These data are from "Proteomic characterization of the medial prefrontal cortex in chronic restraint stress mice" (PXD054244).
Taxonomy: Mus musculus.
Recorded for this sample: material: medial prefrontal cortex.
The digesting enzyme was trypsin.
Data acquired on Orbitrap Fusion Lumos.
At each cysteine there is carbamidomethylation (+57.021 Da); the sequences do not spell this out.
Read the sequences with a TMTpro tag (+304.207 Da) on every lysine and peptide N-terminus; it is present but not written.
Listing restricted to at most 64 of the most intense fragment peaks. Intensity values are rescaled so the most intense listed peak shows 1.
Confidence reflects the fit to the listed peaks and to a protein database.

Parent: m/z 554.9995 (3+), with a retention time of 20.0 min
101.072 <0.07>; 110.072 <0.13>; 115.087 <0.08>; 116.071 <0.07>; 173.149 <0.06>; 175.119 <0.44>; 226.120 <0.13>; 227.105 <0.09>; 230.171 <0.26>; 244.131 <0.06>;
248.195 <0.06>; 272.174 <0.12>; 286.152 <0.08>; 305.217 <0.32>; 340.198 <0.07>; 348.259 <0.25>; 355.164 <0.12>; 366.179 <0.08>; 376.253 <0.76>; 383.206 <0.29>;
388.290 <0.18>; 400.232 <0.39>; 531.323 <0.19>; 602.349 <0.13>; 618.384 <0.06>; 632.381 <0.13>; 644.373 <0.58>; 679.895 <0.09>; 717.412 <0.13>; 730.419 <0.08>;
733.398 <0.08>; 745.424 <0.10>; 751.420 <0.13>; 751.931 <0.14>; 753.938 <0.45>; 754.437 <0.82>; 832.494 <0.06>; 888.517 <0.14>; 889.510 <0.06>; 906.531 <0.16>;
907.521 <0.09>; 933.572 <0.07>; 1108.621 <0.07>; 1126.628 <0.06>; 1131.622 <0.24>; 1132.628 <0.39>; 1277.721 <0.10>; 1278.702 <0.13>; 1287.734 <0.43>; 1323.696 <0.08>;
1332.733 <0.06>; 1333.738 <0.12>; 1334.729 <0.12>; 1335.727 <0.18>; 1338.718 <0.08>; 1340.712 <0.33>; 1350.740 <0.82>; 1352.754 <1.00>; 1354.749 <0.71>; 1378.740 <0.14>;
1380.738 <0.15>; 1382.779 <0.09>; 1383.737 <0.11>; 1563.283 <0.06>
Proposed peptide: APEQTKPQR (very strong, 99%)
Theoretical neutral mass: 1661.9710 Da | Intensity explained: 33% | Backbone bonds with an ion: 5 of 8 | Organism: Mus musculus | Measured neutral mass: 1661.977 Da | Stretches of unproven order: P2-E3, T5-K6, P7-Q8
Annotated peaks: y(1) = 175.119, y(3) = 400.232, y(5) = 933.572, y(6)^2 = 531.323, y(8) = 1287.734, y(8)^2 = 644.373, b(1) = 376.253, b(3) = 602.349, b(6)^2 = 632.381, y(2)-NH3 = 286.152, y(3)-NH3 = 383.206, a(1) = 348.259, internal PEQ = 355.164, internal PEQTK = 888.517, immonium Q = 101.072, tag ion = 305.217